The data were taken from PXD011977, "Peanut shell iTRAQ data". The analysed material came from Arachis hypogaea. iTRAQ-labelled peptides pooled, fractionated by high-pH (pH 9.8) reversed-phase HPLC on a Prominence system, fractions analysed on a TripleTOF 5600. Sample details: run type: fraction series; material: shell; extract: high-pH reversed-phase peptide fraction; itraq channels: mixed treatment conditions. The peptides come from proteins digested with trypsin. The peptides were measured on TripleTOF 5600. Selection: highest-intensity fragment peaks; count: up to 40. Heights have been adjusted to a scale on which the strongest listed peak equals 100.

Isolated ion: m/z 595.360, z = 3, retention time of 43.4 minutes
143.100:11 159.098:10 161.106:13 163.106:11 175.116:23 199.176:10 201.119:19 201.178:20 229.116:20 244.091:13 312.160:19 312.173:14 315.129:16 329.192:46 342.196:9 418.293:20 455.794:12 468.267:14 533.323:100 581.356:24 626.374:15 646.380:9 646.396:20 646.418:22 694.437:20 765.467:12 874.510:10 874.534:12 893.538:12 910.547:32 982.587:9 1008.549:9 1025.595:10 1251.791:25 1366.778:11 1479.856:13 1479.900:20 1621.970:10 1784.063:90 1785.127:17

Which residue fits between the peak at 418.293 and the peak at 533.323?
The step is 115.030; aspartate (D) has residue mass 115.027 and matches it.

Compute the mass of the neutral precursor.
1783.058 Da, which is the difference m/z − 1.00728 multiplied by 3.

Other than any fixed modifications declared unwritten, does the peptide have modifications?
Yes. Reportable: an iTRAQ 8-plex tag on the N-terminus.

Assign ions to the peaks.
175.116 -> y1; 229.116 -> int DI; 244.091 -> int DQ; 312.160 -> y3-NH3; 315.129 -> int DQA; 329.192 -> y3; 418.293 -> b1; 468.267 -> y4-NH3; 533.323 -> b2; 581.356 -> y5-NH3; 626.374 -> y11++; 646.418 -> b3; 694.437 -> y6-NH3; 765.467 -> y7-NH3; 874.510 -> b5; 893.538 -> y8-NH3; 910.547 -> y8; 1008.549 -> y9-NH3; 1025.595 -> y9; 1366.778 -> y12; 1784.063 -> precursor

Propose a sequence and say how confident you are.
1) [iTRAQ8plex]-IDILDQALLRPGR - high

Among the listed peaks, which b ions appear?
b1, b2, b3 and b5.

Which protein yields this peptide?
AAA+ ATPase domain-containing protein (Ahy_A04g021650, A0A445DL53), residues 304 to 316 (shared; other genes: 3).

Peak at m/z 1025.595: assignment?
Assignment for m/z 1025.595: y9, i.e. the last 9 residues (DQALLRPGR), charge 1+.

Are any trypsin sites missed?
No, none.